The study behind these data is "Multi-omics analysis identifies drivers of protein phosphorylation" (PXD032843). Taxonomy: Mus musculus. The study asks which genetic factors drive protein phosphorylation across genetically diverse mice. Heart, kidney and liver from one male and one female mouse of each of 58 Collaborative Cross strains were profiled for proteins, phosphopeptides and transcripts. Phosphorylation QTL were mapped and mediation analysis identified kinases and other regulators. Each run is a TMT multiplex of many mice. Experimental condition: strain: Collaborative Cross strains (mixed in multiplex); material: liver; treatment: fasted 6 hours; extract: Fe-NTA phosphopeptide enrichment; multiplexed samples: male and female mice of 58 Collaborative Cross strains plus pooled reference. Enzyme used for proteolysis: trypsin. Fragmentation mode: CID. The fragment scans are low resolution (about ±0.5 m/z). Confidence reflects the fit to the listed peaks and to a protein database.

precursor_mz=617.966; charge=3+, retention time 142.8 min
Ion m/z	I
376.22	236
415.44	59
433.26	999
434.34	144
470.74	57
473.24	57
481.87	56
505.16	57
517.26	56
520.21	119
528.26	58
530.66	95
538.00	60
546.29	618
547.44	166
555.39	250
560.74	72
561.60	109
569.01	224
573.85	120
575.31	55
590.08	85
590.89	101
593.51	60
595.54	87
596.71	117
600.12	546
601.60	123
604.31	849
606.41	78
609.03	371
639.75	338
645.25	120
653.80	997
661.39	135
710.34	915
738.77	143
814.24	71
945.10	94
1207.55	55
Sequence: (tmt)-SMS(ph)QAMDM(ox)VLGK(tmt)
Posterior probability: 60%
Not ruled out: (tmt)-S(ph)MSQAMDM(ox)VLGK(tmt) - 35%
Positional isomers that this scan does not fully resolve.
Protein match: Perilipin-5 (Plin5, Q8BVZ1)
Peak assignments under the best match:
376.22	y1+
433.26	y2+
546.29	y3+
520.21	y7++
814.24	b5+
473.24	b6++
530.66	b7++
1207.55	b8+
604.31	b8++
653.80	b9++
710.34	b10++
738.77	b11++
528.26	y3-H2O+
517.26	b3-H3PO4+
481.87	b7-H3PO4++
661.39	b10-H3PO4++
555.39	y8++ or b8-H3PO4++
645.25	b4-H3PO4+ or y4+
434.34	y2+ iso1
547.44	y3+ iso1